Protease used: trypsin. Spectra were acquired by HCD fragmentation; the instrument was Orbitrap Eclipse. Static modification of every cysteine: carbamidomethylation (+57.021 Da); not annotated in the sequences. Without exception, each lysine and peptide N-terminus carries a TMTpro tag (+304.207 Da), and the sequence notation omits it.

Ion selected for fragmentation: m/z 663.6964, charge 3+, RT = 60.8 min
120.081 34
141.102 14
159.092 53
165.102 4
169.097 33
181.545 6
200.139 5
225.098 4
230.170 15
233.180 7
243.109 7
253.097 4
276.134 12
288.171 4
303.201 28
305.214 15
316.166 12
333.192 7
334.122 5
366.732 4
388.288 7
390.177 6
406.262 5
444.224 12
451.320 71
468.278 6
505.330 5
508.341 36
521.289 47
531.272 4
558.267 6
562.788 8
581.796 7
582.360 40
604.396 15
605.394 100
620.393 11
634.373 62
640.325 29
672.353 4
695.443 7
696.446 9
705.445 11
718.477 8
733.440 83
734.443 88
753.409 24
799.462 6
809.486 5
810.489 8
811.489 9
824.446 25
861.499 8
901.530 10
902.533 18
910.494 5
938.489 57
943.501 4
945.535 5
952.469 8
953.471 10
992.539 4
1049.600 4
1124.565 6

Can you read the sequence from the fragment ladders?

The precursor, m/z 663.6964 with charge state 3+, has neutral mass 1988.067 Da.

For the y series, read from the C-terminus and start from water plus a proton (19.018):
y1 451.320: +432.302 = K(+304.21)
y2 508.341: +57.021 = G
y3 605.394: +97.053 = P
y4 718.477: +113.083 = L/I
MH+ exceeds the last y ion by 1270.60, corresponding to residues not identified by this step

b ladder from the N-terminus, baseline proton = 1.007:
b1 468.278: +467.271 = Y with the terminal +304.21
b3 640.325: +172.047 = a gap that could be D + G
b4 753.409: +113.084 = L/I
b5 824.446: +71.037 = A
b6 938.489: +114.043 = N
b7 1124.565: +186.076 = W

b 1124.565 plus y 718.477 differs from the neutral mass plus two protons by 147.04 = M(+15.99)

These steps get as far as Y(172.047 Da)LANWM(ox)LPGK, leaving the gaps open. Read L as L or I.

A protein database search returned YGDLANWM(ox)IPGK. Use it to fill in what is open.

172.047 = GD (calculated 172.048)
Whole peptide: calculated 1988.069 Da, measured 1988.067.

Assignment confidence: almost certain
Interpreted peaks: 451.320 = y1+ | 508.341 = y2+ | 605.394 = y3+ | 303.201 = y3++ | 718.477 = y4+ | 468.278 = b1+ | 640.325 = b3+ | 753.409 = b4+ | 824.446 = b5+ | 938.489 = b6+ | 1124.565 = b7+ | 910.494 = a6+ | 159.092 = imm W | 305.214 = whole tag